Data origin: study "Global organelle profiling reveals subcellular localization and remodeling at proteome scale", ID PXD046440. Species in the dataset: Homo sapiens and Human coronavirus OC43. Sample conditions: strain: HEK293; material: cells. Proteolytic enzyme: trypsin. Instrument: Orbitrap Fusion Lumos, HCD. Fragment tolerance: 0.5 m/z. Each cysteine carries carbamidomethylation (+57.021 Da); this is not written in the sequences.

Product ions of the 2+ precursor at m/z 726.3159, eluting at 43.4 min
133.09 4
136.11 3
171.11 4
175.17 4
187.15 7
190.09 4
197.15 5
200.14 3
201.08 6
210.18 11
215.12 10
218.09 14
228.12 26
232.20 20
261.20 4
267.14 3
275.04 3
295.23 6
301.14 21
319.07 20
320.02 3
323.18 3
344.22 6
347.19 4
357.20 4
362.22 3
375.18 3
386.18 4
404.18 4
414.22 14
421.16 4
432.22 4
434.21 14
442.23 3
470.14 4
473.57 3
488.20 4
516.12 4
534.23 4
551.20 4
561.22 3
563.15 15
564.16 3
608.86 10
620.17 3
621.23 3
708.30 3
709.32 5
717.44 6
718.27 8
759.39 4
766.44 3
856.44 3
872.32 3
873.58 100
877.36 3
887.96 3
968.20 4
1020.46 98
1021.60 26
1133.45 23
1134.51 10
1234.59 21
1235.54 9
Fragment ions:
175.17	y1
232.20	y2
347.19	y3
434.21	y4
563.15	y5
873.58	y7
1020.46	y8
1133.45	y9
1234.59	y10
218.09	b2
319.07	b3
432.22	b4
215.12	y2-NH3
856.44	y7-NH3
608.86	y10-H2O++
200.14	b2-H2O
201.08	b2-NH3
301.14	b3-H2O
414.22	b4-H2O
561.22	b5-H2O
190.09	a2
404.18	a4
551.20	a5
717.44	precursor-H2O++
136.11	immonium Y
564.16	y5 isotope
1021.60	y8 isotope
1134.51	y9 isotope
1235.54	y10 isotope
Candidate: GCTLFFYESDGR
Probability correct: 99%
Other possibilities: n/a
Modified residues: only the fixed ones | Chemical formula: C64H90N16O21S | Intensity explained: 74% | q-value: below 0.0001 | Order not fixed by the main ion series: G1-C2, F6-Y7